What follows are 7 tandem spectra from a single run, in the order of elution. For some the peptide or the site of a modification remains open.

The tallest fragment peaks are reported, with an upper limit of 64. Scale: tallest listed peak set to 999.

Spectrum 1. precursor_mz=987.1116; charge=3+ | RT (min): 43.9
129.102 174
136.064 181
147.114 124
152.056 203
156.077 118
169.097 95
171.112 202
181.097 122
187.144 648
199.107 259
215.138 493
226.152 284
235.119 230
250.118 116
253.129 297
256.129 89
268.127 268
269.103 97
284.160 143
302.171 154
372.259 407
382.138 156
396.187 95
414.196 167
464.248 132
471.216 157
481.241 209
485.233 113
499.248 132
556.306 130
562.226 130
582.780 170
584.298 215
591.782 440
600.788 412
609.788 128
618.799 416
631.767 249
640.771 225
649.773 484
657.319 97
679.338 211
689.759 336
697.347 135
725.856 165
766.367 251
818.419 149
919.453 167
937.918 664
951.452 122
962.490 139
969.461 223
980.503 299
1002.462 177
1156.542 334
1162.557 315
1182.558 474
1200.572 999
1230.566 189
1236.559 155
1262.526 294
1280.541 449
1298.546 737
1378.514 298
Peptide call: TLS[Phospho]PTPASATAPTSQGIPTS[Phospho]DEESTPKK
Estimated confidence: very low
Lower-ranked matches: TLSPT[Phospho]PASATAPTSQGIPTS[Phospho]DEESTPKK - very low; TLS[Phospho]PTPASATAPTSQGIPTSDEEST[Phospho]PKK - very low; TLS[Phospho]PTPASATAPTSQGIPTSDEES[Phospho]TPKK - very low
Assignments for the leading candidate: y1 (147.114); y3 (372.259); y7 (818.419); y11 (1298.546); y11^2 (649.773); b2 (215.138); b3 (382.138); y1-18 (129.102); y9-98 (1002.462); y11-98 (1200.572); y11-18 (1280.541); y11-98^2 (600.788); y11-18^2 (640.771); b3-98 (284.160); b5-18 (562.226); b11-98 (980.503); a2 (187.144); int PAS (256.129); int PTSQ (414.196); int PTSQG (471.216); int PASATA (499.248); int PTSQGI (584.298)

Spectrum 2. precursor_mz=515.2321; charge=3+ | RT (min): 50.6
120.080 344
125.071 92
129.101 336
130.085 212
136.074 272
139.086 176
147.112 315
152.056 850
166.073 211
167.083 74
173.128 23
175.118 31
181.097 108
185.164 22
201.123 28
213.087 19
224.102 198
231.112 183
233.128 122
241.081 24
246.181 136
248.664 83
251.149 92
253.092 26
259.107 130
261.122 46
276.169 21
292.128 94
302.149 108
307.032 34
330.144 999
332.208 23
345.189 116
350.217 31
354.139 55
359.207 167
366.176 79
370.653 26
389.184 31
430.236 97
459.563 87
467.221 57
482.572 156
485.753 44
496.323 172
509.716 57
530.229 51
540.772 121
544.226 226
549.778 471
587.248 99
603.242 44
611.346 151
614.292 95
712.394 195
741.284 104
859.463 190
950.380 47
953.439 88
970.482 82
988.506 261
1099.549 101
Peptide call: S[Phospho]PYQEFTDHLVK
Estimated confidence: very high
PTMs: phosphorylation on S1
Calculated monoisotopic mass: 1542.6756 Da
Matched intensity: 62%
Cleavages seen: 8 of 11
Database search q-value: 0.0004
Protein: Small ribosomal subunit protein uS5 (RPS2, P15880)
Position in protein: 264-275
Assignments: y1 (147.112); y2 (246.181); y4 (496.323); y4^2 (248.664); y5 (611.346); y6 (712.394); y7 (859.463); y7^2 (430.236); y8 (988.506); y11^3 (459.563); y1-18 (129.101); y1-17 (130.085); y8-18^2 (485.753); y9-18^2 (549.778); b2-98 (167.083); b3-98 (330.144); b5-98 (587.248); b8-98 (950.380); b9-98^2 (544.226); prec-98^3 (482.572); int PY-28 (233.128); int HL (251.149); int DH (253.092); int PY (261.122); int YQ (292.128); int HLV (350.217); int TDH (354.139); int DHL (366.176); int TDHL (467.221); imm. F (120.080); imm. Y (136.074)

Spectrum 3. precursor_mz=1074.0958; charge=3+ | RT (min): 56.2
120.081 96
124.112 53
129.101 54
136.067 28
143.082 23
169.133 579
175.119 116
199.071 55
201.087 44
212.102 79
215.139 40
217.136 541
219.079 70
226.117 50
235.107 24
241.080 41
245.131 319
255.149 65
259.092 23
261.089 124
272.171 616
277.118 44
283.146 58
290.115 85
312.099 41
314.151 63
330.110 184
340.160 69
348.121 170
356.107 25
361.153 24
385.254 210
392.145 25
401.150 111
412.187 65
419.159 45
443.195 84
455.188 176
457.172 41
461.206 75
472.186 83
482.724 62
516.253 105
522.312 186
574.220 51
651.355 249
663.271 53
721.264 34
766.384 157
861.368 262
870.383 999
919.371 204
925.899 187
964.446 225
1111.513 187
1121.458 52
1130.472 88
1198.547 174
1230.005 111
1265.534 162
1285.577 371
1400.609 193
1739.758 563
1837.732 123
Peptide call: LMESMAAEEDFEPNQDSSFS[Phospho]EDEHLPR
Estimated confidence: very high
PTMs: phosphorylation on S20
Calculated monoisotopic mass: 3219.2686 Da
Matched intensity: 74%
Cleavages seen: 10 of 26
Protein: Trinucleotide repeat-containing gene 18 protein (TNRC18, O15417)
Position in protein: 2111-2137
Assignments: y1 (175.119); y2 (272.171); y3 (385.254); y4 (522.312); y5 (651.355); y6 (766.384); y15^2 (919.371); b2 (245.131); b4 (461.206); b16 (1837.732); y8-98 (964.446); y8-98^2 (482.724); y9-98 (1111.513); y10-98 (1198.547); y11-98 (1285.577); y12-98 (1400.609); y15-98 (1739.758); y15-98^2 (870.383); y19-98^2 (1130.472); b4-18 (443.195); a2 (217.136); int AA (143.082); int AE (201.087); int PN (212.102); int SM (219.079); int SF (235.107); int EE-18 (241.080); int EE (259.092); int ME (261.089); int FE (277.118); int SMA (290.115); int MES-18 (330.110); int PNQ (340.160); int MES (348.121); int SMAA (361.153); int EDF (392.145); int ESMA (419.159); int PNQD (455.188); imm. F (120.081)

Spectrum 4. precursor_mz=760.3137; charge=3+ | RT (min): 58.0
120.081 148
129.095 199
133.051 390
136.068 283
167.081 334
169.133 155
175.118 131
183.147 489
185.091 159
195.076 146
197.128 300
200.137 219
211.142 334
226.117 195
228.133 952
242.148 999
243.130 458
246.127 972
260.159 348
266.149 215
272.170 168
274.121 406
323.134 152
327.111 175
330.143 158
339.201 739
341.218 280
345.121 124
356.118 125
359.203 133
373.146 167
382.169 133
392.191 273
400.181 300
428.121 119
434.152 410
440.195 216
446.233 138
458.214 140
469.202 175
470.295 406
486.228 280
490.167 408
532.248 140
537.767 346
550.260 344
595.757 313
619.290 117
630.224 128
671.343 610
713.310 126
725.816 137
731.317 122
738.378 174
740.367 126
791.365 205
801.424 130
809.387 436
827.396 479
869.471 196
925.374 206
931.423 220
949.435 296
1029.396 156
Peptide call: C[Carbamidomethyl]IC[Carbamidomethyl]PSLPYS[Phospho]PVSS[Phospho]PQSSPR
Estimated confidence: high
PTMs: carbamidomethylation on C1, carbamidomethylation on C3, phosphorylation on S9 and phosphorylation on S13
Calculated monoisotopic mass: 2277.9201 Da
Matched intensity: 29%
Cleavages seen: 9 of 18
Protein: Calcium/calmodulin-dependent protein kinase kinase 2 (CAMKK2, Q96RR4)
Position in protein: 121-139
Assignments: y1 (175.118); y2 (272.170); y3 (359.203); y4 (446.233); y6 (671.343); y8 (925.374); b2 (274.121); b3 (434.152); b6 (731.317); y7-98 (740.367); y8-98 (827.396); y11-98^2 (595.757); y13-98^2 (725.816); b6-18 (713.310); a2 (246.127); int C[Carbamidomethyl]PS-18 (327.111); int C[Carbamidomethyl]PS (345.121); int PQSS (400.181); int PYS[Phospho] (428.121)

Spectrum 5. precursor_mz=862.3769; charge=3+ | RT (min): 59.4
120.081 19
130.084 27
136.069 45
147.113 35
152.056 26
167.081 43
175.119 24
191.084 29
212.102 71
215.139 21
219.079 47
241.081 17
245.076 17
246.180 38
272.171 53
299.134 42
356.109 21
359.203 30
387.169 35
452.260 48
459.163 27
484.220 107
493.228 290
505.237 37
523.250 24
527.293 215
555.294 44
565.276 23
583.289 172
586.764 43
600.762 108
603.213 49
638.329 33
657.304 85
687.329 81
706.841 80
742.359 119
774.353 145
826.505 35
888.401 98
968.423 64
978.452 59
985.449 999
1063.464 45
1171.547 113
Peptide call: SMVS[Phospho]PVPS[Phospho]PTGTISVPNSC[Carbamidomethyl]PASPR
Estimated confidence: moderate
Lower-ranked matches: SMVS[Phospho]PVPSPTGT[Phospho]ISVPNSC[Carbamidomethyl]PASPR - very low; SMVS[Phospho]PVPSPT[Phospho]GTISVPNSC[Carbamidomethyl]PASPR - very low
Protein: Forkhead box protein K1 (FOXK1, P85037)
Position in protein: 236-259
Assignments for the leading candidate: y1 (175.119); y2 (272.171); y3 (359.203); y5 (527.293); y6 (687.329); y7 (774.353); y8 (888.401); y9 (985.449); y9^2 (493.228); y11 (1171.547); b2 (219.079); y9-17 (968.423); b4-98 (387.169); b5-98 (484.220); b6-98 (583.289); a2 (191.084); int PN (212.102); int TI (215.139); int PNS (299.134); int PNSC[Carbamidomethyl] (459.163)

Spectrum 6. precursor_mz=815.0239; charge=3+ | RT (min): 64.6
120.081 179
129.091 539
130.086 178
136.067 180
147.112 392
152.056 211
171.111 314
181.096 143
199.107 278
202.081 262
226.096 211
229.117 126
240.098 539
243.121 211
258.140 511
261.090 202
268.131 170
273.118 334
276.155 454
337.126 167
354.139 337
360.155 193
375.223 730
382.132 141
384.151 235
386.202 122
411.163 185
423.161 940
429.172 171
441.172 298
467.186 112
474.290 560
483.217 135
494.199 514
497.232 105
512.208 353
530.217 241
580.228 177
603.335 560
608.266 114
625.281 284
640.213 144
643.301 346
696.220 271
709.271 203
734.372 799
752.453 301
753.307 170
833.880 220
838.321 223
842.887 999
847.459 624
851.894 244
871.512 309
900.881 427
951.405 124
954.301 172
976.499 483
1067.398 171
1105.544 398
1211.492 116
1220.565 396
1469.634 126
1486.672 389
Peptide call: EQNSALPTS[Phospho]SQDEELMEVVEK
Estimated confidence: low
Lower-ranked matches: EQNSALPTSS[Phospho]QDEELMEVVEK - very low; EQNSALPT[Phospho]SSQDEELMEVVEK - very low
Protein: Serine/arginine repetitive matrix protein 2 (SRRM2, Q9UQ35)
Position in protein: 1224-1244
Assignments for the leading candidate: y1 (147.112); y2 (276.155); y3 (375.223); y4 (474.290); y5 (603.335); y6 (734.372); y7 (847.459); y8 (976.499); y9 (1105.544); y10 (1220.565); y15^2 (900.881); b5 (530.217); b6 (643.301); y1-17 (130.086); y2-18 (258.140); y15-98^2 (851.894); b2-18 (240.098); b3-18 (354.139); b4-18 (441.172); b5-18 (512.208); int PT-28 (171.111); int PT-18 (181.096); int PT (199.107); int NS (202.081); int EV (229.117); int ME (261.090); int NSA (273.118); int MEV (360.155); int NSAL (386.202); int PTS[Phospho]SQD (696.220)

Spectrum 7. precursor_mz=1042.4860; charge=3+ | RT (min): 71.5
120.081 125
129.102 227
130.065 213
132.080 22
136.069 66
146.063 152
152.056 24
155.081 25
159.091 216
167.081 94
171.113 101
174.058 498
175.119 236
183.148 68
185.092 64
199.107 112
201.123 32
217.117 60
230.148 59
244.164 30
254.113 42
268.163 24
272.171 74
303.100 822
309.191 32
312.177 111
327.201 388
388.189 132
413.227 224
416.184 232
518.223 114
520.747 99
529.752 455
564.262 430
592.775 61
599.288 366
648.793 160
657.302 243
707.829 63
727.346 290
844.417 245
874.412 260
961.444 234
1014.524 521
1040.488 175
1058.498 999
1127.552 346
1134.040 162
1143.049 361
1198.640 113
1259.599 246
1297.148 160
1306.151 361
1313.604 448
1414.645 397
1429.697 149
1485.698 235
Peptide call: [Acetyl]-MELPTKPGTFDLGLATWS[Phospho]PSFQGETHR
Estimated confidence: very high
PTMs: acetylation on the N-terminus and phosphorylation on S18
Calculated monoisotopic mass: 3124.4365 Da
Matched intensity: 70%
Cleavages seen: 13 of 26
Protein: GTPase ERas (ERAS, Q7Z444)
Position in protein: 1-27
Assignments: y1 (175.119); y2 (312.177); y3 (413.227); y5 (599.288); y6 (727.346); y7 (874.412); y8 (961.444); y9 (1058.498); y9^2 (529.752); b1 (174.058); b2 (303.100); b3 (416.184); b11 (1259.599); b13 (1429.697); y9-18 (1040.488); y9-18^2 (520.747); y10-98^2 (564.262); y11-98 (1313.604); y11-98^2 (657.302); y12-98 (1414.645); y12-98^2 (707.829); a1 (146.063); a3 (388.189); int PG (155.081); int PS-18 (167.081); int LG (171.113); int PS (185.092); int PT (199.107); int TK (230.148); int PTK-18 (309.191); int PTK (327.201); int PGTFD (518.223); imm. F (120.081); imm. W (159.091)

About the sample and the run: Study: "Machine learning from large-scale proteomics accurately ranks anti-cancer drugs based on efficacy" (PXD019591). Material from Homo sapiens was analysed. Experimental condition: material: cancer cell line. Peptides were produced with trypsin as the protease. Source instrument: Q Exactive Plus.